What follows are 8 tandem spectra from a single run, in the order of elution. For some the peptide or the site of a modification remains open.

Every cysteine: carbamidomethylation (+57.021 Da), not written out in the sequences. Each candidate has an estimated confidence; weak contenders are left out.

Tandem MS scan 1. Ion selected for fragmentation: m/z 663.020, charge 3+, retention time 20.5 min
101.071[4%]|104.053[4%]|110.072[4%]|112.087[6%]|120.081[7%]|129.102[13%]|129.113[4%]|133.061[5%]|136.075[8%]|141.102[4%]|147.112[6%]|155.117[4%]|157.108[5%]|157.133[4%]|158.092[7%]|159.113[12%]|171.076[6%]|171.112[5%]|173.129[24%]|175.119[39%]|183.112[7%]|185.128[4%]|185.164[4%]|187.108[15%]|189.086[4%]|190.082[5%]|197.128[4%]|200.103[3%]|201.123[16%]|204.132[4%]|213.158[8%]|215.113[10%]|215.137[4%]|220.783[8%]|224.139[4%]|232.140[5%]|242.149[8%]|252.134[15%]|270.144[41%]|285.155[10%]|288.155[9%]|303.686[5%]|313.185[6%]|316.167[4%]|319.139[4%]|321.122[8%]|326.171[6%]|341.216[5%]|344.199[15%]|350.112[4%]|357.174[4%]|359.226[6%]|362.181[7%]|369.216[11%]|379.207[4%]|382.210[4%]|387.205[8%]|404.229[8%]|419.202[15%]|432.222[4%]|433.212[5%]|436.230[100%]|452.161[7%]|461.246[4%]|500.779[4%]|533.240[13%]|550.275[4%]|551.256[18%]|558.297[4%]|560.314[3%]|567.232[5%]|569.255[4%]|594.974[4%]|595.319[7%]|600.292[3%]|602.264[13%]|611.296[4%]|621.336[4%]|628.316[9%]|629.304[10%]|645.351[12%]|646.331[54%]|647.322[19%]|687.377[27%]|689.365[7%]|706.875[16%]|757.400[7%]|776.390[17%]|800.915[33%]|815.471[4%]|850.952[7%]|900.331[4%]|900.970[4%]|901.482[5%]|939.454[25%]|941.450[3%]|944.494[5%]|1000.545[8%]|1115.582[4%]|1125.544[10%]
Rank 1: VSTVSTSPIDGQKPGTSGLR - confident
Explained intensity: 28%; Bond coverage: 11 of 19; Precursor neutral mass: 1986.038 Da
Identified fragments: b_3-H2O+ at 270.144, y_1+ at 175.119, y_16++ at 800.915, y_7+ at 687.377, y_14++ at 706.875, b_2+ at 187.108, a_2+ at 159.113, b_4-H2O+ at 369.216, b_3+ at 288.155, y_10+ at 1000.545, y_15++ at 757.400, y_1-NH3+ at 158.092, imm. R-NH3 at 112.087, int. PID at 326.171, y_1-H2O+ at 157.108, y_19++ at 944.494, imm. Q at 101.071, y_8+ at 815.471, y_11++ at 558.297, imm. R at 129.113, y_11+ at 1115.582, y_18++ at 900.970, y_10++ at 500.779

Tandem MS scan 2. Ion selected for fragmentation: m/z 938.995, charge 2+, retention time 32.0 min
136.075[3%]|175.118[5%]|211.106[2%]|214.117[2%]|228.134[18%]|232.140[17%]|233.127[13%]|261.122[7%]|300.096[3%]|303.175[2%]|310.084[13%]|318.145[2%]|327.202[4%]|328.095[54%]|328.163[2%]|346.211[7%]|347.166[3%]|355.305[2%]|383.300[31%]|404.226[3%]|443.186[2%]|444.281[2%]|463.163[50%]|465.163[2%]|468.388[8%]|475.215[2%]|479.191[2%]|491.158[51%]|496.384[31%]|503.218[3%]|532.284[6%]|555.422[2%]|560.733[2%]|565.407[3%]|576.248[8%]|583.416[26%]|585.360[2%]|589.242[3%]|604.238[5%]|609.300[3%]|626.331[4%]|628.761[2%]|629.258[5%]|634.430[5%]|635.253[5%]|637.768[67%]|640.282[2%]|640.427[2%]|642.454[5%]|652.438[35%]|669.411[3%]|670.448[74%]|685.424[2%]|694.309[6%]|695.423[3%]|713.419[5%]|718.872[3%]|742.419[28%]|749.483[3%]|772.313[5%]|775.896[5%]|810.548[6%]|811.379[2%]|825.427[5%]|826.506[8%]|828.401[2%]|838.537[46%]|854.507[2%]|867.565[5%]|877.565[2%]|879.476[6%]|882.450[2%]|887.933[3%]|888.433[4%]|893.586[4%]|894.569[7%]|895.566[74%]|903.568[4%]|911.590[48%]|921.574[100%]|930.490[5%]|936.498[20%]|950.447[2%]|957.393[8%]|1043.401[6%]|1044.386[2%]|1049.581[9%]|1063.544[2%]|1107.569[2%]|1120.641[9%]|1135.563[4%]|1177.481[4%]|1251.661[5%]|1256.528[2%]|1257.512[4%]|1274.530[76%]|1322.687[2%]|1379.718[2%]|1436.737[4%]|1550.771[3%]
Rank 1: INVNGGAMAIGHPLGATGAR - probable
Explained intensity: 13%; Bond coverage: 15 of 19; From protein: 3-ketoacyl-CoA thiolase 2, peroxisomal (PED1, Q56WD9); Precursor neutral mass: 1875.975 Da
Identified fragments: y_8+ at 742.419, y_10+ at 936.498, b_2+ at 228.134, y_11+ at 1049.581, y_9+ at 879.476, y_6+ at 532.284, y_17++ at 775.896, y_13+ at 1251.661, y_1+ at 175.118, y_18++ at 825.427, b_3+ at 327.202, b_12+ at 1135.563, y_16+ at 1436.737, y_17+ at 1550.771, y_16++ at 718.872, y_4+ at 404.226, b_7-NH3+ at 609.300, y_14+ at 1322.687, a_12+ at 1107.569, b_9+ at 828.401, y_15+ at 1379.718, y_19++ at 882.450, b_9-NH3+ at 811.379, y_3+ at 303.175, b_2-NH3+ at 211.106

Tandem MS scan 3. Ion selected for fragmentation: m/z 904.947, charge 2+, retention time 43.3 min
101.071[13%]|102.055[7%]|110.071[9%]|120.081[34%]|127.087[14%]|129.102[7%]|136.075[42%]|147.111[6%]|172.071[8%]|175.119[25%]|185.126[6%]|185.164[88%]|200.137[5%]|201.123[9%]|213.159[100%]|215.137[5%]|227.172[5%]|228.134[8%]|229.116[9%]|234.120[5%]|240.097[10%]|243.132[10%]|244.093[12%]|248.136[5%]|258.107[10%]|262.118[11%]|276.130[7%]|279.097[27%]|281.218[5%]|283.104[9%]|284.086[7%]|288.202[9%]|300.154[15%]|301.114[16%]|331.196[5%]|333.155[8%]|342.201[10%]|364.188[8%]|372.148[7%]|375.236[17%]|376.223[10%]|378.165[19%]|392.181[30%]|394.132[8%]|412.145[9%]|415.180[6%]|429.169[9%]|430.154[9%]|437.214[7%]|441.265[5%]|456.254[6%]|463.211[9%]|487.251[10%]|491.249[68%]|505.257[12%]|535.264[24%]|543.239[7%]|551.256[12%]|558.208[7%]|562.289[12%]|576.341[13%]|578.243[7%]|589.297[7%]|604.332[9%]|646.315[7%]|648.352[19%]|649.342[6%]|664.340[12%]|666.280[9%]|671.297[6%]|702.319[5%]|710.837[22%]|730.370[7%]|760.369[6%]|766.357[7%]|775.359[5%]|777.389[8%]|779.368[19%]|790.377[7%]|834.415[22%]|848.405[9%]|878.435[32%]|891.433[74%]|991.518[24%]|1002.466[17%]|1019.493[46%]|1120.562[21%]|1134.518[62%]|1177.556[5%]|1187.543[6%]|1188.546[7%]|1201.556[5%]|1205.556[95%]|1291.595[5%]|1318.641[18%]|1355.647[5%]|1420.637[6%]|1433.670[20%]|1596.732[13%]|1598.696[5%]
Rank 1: LVYDIADQGGELCSLR - confident
Explained intensity: 65%; Bond coverage: 15 of 15; Precursor neutral mass: 1807.879 Da
Identified fragments: b_2+ at 213.159, y_11+ at 1205.556, a_2+ at 185.164, y_8+ at 891.433, b_4+ at 491.249, y_10+ at 1134.518, y_9+ at 1019.493, imm. Y at 136.075, int. YDI at 392.181, int. YD at 279.097, y_1+ at 175.119, y_4+ at 535.264, y_7+ at 834.415, y_13+ at 1433.670, y_5+ at 648.352, int. VYD at 378.165, y_12+ at 1318.641, y_3+ at 375.236, y_9-NH3+ at 1002.466, int. DQG at 301.114, int. DIA at 300.154, a_5+ at 576.341, imm. Q at 101.071, y_14+ at 1596.732, int. DQ at 244.093, int. EL at 243.132, b_3+ at 376.223, int. SL at 201.123, y_15++ at 848.405, int. DI at 229.116, b_5+ at 604.332, y_2+ at 288.202, y_6+ at 777.389, y_11-H2O+ M+1 at 1188.546, int. ADQG at 372.148, y_8-H2O++ at 437.214, imm. E at 102.055, y_6-NH3+ at 760.369, y_11-H2O+ at 1187.543, int. DIAD at 415.180, int. EL-CO at 215.137

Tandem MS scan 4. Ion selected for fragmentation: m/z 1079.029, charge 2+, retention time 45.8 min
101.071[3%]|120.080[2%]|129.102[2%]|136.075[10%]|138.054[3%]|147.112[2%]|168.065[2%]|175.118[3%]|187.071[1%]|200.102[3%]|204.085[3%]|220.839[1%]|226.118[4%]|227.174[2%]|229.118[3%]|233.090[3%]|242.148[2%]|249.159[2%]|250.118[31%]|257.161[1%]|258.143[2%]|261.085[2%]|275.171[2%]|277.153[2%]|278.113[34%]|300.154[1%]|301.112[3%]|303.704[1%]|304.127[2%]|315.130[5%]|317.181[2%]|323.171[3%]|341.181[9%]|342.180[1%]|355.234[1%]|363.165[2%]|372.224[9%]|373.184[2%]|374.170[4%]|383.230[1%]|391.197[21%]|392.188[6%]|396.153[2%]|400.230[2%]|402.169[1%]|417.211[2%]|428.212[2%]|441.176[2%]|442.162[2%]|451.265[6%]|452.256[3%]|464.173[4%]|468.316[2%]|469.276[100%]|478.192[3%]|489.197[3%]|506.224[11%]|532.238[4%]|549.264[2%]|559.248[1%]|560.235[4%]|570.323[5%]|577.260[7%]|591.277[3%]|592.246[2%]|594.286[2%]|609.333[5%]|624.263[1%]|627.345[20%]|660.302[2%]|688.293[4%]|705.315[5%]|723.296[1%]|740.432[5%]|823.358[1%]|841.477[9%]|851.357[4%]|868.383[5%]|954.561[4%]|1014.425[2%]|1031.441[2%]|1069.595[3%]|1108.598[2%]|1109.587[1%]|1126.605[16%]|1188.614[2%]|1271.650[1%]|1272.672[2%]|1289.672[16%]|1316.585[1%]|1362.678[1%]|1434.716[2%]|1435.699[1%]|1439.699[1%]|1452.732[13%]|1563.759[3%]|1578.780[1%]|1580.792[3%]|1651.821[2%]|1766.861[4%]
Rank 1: NYLDAQYYGDITIGTPPQK - confident
Explained intensity: 82%; Bond coverage: 17 of 18; Precursor neutral mass: 2156.043 Da
Identified fragments: y_4+ at 469.276, b_2+ at 278.113, a_2+ at 250.118, b_3+ at 391.197, y_6+ at 627.345, y_11+ at 1126.605, y_12+ at 1289.672, y_13+ at 1452.732, b_4+ at 506.224, imm. Y at 136.075, y_8+ at 841.477, y_3+ at 372.224, b_5+ at 577.260, y_4-H2O+ at 451.265, int. DAQ at 315.130, y_7+ at 740.432, b_6+ at 705.315, y_5+ at 570.323, b_7+ at 868.383, y_6-H2O+ at 609.333, y_9+ at 954.561, y_16+ at 1766.861, b_5-NH3+ at 560.235, int. PQ at 226.118, b_7-NH3+ at 851.357, b_6-NH3+ at 688.293, b_3-NH3+ at 374.170, imm. Q at 101.071, b_4-NH3+ at 489.197, y_14+ at 1580.792, int. AQ at 200.102, y_10+ at 1069.595, int. DAQY at 478.192, int. LD at 229.118, y_14-NH3+ at 1563.759, int. PPQ at 323.171, a_5+ at 549.264, int. LDAQ at 428.212, b_3-H2O+ at 373.184, int. YL-CO at 249.159, y_15+ at 1651.821, y_2-NH3+ at 258.143, int. AQY at 363.165, int. YL at 277.153, b_8+ at 1031.441, b_2-NH3+ at 261.085, y_1-H2O+ at 129.102, y_2+ at 275.171, b_8-NH3+ at 1014.425, y_1+ at 147.112, y_11-H2O+ at 1108.598, y_13-H2O+ at 1434.716, int. LDA at 300.154, b_5-H2O+ at 559.248, b_11+ at 1316.585, y_13-NH3+ at 1435.699, int. DA at 187.071, y_11-NH3+ at 1109.587, y_12-H2O+ at 1271.650, y_2-H2O+ at 257.161

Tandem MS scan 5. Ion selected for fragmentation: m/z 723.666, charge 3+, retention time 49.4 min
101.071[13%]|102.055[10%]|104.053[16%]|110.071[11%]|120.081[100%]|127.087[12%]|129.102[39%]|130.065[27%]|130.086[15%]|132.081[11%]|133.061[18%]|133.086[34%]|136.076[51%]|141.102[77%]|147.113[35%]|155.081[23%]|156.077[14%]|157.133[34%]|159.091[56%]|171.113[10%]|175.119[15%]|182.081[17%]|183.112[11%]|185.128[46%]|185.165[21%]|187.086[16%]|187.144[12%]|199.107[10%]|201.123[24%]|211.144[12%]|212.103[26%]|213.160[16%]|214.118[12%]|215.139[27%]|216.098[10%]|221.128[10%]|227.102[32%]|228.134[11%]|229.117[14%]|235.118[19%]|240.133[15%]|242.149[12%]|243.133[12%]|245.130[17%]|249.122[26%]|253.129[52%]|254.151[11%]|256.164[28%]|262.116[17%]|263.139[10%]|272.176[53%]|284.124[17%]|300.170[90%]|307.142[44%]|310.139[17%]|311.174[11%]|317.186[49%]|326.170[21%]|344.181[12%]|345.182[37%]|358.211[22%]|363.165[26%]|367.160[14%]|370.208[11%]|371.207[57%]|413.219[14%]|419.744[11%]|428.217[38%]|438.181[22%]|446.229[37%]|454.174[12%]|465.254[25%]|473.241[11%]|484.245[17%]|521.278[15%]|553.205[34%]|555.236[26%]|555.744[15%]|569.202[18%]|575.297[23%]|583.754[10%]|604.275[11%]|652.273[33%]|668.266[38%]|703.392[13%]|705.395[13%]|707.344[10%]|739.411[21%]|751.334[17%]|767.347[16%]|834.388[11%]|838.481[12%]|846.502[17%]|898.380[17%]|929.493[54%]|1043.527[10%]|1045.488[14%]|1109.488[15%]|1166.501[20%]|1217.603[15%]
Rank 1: IWAFGPETTGPNMVVDM(ox)CK - possible or IWAFGPETTGPNM(ox)VVDMCK - possible
The peaks do not settle the modification site.
From protein: Elongation factor 2 (LOS1, Q9ASR1); Precursor neutral mass: 2167.976 Da
Identified fragments (best match): imm. F at 120.081, b_2+ at 300.170, b_3+ at 371.207, imm. W at 159.091, a_2+ at 272.176, y_2+ at 307.142, y_1-H2O+ at 129.102, y_5+ at 668.266, y_1+ at 147.113, y_9++ at 555.236, b_5+ at 575.297, y_10+ at 1166.501, y_4+ at 569.202, int. GPE at 284.124, y_7+ at 898.380, imm. M at 104.053, y_6+ at 767.347, y_1-NH3+ at 130.086, y_9+ at 1109.488, y_3+ at 454.174, y_5-CH4SO+ at 604.275, y_7-CH4SO+ at 834.388, imm. E at 102.055, y_10++ at 583.754

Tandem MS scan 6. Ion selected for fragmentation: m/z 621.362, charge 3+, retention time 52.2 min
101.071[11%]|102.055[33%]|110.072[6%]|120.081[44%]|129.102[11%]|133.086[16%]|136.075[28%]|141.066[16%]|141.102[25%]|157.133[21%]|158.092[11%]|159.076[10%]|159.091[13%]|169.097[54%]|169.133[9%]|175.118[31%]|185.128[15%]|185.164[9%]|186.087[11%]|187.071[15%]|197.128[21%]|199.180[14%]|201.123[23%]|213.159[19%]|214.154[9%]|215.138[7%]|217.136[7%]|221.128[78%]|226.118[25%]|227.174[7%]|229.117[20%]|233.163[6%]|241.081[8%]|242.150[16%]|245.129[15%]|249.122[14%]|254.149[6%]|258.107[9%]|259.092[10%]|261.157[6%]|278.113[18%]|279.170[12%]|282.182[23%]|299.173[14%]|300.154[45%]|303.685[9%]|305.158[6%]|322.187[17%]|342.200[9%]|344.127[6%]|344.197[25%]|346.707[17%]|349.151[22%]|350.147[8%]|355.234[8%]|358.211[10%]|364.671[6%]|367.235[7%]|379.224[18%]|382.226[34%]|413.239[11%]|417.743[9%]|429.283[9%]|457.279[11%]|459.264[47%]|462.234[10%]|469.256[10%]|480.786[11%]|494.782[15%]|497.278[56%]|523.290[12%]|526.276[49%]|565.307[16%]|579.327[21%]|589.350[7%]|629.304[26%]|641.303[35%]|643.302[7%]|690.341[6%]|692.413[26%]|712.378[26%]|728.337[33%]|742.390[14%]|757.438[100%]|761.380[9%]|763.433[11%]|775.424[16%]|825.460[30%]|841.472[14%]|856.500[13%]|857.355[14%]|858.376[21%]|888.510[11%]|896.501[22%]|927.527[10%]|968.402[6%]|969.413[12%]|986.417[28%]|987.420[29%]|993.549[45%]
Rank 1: HAIVSAIAATAVPALVMAR - confident
Explained intensity: 23%; Bond coverage: 10 of 18; Precursor neutral mass: 1861.064 Da
Identified fragments: y_7+ at 757.438, b_10-H2O++ at 459.264, b_8++ at 382.226, y_1+ at 175.118, b_7+ at 692.413, int. LVM at 344.197, int. PAL at 282.182, b_6+ at 579.327, y_7++ at 379.224, b_7++ at 346.707, b_3+ at 322.187, b_11-H2O++ at 494.782, y_8+ at 856.500, b_8+ at 763.433, y_1-NH3+ at 158.092, y_9+ at 927.527, b_9++ at 417.743, y_5+ at 589.350, imm. H at 110.072

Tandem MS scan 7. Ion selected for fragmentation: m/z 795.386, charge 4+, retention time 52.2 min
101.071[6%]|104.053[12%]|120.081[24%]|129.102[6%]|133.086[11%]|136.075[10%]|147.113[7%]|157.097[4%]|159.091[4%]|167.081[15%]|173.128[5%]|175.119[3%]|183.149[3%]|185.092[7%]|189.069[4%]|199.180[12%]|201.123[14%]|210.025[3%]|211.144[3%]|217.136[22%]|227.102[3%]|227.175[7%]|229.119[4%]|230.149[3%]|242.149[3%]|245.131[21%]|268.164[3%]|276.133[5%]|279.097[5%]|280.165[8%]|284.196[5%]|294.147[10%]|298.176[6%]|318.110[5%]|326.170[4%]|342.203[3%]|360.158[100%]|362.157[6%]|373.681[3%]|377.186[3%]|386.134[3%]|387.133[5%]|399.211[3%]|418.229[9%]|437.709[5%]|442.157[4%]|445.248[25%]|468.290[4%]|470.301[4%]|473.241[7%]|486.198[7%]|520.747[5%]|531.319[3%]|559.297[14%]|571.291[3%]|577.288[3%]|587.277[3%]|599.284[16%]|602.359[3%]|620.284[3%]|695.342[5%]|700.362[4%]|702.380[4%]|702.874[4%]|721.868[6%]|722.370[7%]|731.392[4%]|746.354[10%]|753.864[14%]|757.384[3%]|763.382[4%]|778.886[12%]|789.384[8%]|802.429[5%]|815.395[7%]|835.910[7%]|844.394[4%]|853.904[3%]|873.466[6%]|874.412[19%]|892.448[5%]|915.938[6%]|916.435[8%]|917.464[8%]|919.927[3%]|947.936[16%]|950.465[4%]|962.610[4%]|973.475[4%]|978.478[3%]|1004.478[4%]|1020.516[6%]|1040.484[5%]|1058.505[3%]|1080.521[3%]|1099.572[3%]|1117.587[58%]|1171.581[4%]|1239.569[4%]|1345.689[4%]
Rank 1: CPEVLFQPSLIGMEAPGIHETTYNSIM(ox)K - confident
Explained intensity: 34%; Bond coverage: 15 of 27; From protein: Actin-7 (ACT7, P53492); Precursor neutral mass: 3177.515 Da
Identified fragments: imm. F at 120.081, b_7+ at 874.412, b_5+ at 599.284, y_17++ at 947.936, y_13++ at 753.864, imm. M at 104.053, y_2+ at 294.147, b_6+ at 746.354, imm. Y at 136.075, int. PSL-H2O at 280.165, y_14++ at 789.384, y_17-CH4SO++ M+1 at 916.435, y_1+ at 147.113, b_4+ at 486.198, y_13-CH4SO++ M+1 at 722.370, y_17-CH4SO++ at 915.938, int. PSL at 298.176, imm. Q at 101.071, y_13-CH4SO++ at 721.868, y_1-H2O+ at 129.102, int. LIG at 284.196, b_3+ at 387.133, b_9-H2O+ at 1040.484, int. GME at 318.110, int. PEV at 326.170, y_18++ at 1004.478, y_10+ at 1239.569, b_10+ at 1171.581, y_8+ at 973.475, y_15++ at 853.904, int. EVL at 342.203, a_5+ at 571.291, b_9+ at 1058.505, y_2-CH4SO+ at 230.149, y_14-CH4SO++ at 757.384, y_6-H2O++ at 377.186, y_10++ at 620.284, int. PGI at 268.164

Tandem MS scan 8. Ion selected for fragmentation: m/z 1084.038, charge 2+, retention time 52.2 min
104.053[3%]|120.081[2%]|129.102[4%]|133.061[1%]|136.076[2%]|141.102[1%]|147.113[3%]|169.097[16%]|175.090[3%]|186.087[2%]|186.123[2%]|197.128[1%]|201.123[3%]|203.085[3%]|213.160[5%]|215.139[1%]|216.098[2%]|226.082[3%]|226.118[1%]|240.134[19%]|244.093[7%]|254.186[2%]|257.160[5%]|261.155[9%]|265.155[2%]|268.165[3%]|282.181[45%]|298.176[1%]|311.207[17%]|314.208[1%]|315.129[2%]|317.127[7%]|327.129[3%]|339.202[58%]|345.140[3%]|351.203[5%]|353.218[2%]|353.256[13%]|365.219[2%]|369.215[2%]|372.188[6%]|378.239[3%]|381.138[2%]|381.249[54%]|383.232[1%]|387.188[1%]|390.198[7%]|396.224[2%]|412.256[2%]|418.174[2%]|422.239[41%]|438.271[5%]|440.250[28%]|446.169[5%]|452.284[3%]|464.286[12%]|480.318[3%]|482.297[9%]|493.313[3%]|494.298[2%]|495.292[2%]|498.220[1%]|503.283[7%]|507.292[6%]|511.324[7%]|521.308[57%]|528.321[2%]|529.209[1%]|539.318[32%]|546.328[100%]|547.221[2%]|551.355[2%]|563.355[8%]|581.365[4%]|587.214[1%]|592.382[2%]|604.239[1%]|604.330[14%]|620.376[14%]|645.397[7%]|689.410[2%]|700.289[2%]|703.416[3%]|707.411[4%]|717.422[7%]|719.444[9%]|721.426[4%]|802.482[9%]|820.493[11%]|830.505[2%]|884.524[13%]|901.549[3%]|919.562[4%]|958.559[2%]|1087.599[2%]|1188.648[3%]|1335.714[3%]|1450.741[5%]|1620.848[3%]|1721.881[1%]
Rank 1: MANETGLDFTEQIITLENK - probable
Explained intensity: 12%; Bond coverage: 16 of 18; Precursor neutral mass: 2166.061 Da
Identified fragments: y_5+ at 604.330, y_2+ at 261.155, b_3+ at 317.127, y_3+ at 390.198, y_4+ at 503.283, y_3-H2O+ at 372.188, y_12+ at 1450.741, b_4+ at 446.169, y_1-H2O+ at 129.102, y_14+ at 1620.848, b_2+ at 203.085, y_11+ at 1335.714, y_10+ at 1188.648, imm. M at 104.053, a_2+ at 175.090, y_1+ at 147.113, b_5+ at 547.221, a_4+ at 418.174, y_9+ at 1087.599, imm. F at 120.081, y_7+ at 830.505, y_8+ at 958.559, b_5-H2O+ at 529.209, y_15+ at 1721.881, b_6-NH3+ at 587.214, b_6+ at 604.239

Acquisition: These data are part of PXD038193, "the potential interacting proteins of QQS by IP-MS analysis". Species: Arabidopsis thaliana. Experimental condition: material: anthers; time: flower stage 12-15; genotype: QQS overexpression (35S:QQS-Flag); extract: anti-FLAG immunoprecipitation. Proteolysis was carried out with trypsin. Fragment spectra were generated by HCD and measured on LTQ.